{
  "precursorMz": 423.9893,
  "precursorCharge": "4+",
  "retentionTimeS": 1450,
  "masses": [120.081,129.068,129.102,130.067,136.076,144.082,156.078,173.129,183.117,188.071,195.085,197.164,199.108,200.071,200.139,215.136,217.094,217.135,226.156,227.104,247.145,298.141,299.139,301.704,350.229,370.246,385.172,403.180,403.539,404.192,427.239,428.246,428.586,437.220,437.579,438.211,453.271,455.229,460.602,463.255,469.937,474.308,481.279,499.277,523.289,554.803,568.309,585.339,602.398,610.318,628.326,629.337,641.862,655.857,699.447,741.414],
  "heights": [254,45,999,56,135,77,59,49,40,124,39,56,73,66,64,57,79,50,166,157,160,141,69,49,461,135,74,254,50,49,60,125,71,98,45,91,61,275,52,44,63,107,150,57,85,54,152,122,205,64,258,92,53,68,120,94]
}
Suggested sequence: KYYLQGAKIPKPEAS
How sure: probable
Modifications: none | Elemental formula: C79H125N19O22 | Monoisotopic mass: 1691.9247 Da | Intensity explained: 31% | Backbone bonds with an ion: 6 of 14 | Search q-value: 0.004 | From protein: Inter-alpha-trypsin inhibitor heavy chain H4 (ITIH4, Q14624) | Location: 626-640 | Species: Homo sapiens | Order taken from the database: K1-Y3, G6-K8, P10-K11, P12-S15
Fragment annotation: imm Y 136.076, int(PEA) 298.141, int(GAKI) 370.246, y4-H2O 385.172, y4 403.180, a3 427.239, b3-H2O 437.220, b3-NH3 438.211, b3 455.229, y10 2+ 499.277, int(PKPEA) 523.289, y11-NH3 2+ 554.803, b4 568.309, y6-H2O 610.318, y6 628.326, y6 M+1 629.337, y7 741.414

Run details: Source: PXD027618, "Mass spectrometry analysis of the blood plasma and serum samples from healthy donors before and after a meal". The sample was obtained from Homo sapiens. Conditions of this sample: material: blood serum; clinical group: healthy; extract: endogenous peptides (below 10 kDa ultrafiltrate, C18 desalted). Protease treatment was omitted before the peptides were measured. Instrument = Q Exactive HF.